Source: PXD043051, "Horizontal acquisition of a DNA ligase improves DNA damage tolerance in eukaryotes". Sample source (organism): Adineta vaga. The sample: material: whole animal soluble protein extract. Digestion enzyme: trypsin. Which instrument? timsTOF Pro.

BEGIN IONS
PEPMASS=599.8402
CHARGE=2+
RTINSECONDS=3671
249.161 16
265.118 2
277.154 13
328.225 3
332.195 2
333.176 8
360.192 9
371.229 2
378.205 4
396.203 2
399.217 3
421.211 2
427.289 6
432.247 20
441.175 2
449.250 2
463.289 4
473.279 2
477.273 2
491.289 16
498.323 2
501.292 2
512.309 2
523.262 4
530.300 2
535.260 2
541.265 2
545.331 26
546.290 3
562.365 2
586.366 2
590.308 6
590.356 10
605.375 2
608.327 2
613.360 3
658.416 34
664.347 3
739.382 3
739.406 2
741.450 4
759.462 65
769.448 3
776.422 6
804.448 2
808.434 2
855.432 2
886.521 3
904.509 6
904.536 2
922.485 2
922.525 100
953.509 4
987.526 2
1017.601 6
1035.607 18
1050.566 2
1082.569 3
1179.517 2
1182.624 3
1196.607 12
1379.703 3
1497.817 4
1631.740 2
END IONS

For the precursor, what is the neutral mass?
The calculation (m/z − 1.00728) × 2 returns 1197.666 Da.

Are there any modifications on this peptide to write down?
No, none.

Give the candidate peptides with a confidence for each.
YLYTLIVADK, 99%

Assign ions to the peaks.
333.176 = y3; 432.247 = y4; 545.331 = y5; 658.416 = y6; 759.462 = y7; 922.525 = y8; 1035.607 = y9; 277.154 = b2; 541.265 = b4; 741.450 = y7-H2O; 371.229 = y7-H2O^2; 904.509 = y8-H2O; 1017.601 = y9-H2O; 523.262 = b4-H2O; 249.161 = a2; 265.118 = int(YT); 328.225 = int(TLI); 360.192 = int(LYT-H2O); 378.205 = int(LYT); 427.289 = int(TLIV); 491.289 = int(LYTL)

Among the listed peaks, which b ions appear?
b2 and b4.